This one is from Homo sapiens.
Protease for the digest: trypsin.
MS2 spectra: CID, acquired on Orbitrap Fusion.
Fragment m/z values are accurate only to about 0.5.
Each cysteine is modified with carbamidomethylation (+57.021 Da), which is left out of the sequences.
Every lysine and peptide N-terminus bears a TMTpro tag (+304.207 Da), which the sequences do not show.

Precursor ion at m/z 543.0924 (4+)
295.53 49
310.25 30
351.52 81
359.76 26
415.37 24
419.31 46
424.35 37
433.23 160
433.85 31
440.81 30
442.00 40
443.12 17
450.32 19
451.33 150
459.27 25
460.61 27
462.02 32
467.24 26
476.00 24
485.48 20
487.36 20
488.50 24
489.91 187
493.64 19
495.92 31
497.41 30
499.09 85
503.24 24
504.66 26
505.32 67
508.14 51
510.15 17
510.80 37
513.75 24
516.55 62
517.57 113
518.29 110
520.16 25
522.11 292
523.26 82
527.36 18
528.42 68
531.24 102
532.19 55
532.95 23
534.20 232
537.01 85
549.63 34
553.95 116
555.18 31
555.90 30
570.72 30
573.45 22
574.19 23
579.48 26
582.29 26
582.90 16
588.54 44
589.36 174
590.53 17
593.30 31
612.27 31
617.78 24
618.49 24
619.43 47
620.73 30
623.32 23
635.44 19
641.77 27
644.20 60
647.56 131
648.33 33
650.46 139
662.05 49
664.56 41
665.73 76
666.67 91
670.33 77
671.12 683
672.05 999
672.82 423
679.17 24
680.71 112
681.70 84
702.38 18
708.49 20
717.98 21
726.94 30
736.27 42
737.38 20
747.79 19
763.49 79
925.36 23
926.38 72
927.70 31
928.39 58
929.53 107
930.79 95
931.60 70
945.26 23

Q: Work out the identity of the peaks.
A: 451.33 y1+ | 499.09 y3++ | 531.24 b6++ | 433.23 a1+ or y1-H2O+

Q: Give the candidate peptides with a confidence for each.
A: REQEVNILKK
Confidence: 0.99

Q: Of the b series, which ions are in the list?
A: b6.

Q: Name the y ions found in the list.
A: y1 and y3.

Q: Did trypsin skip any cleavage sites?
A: Cleavage did not occur after R1 and K9; the total is 2.

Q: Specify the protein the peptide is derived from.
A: Myosin-9 (MYH9, P35579), residues 1165 to 1174.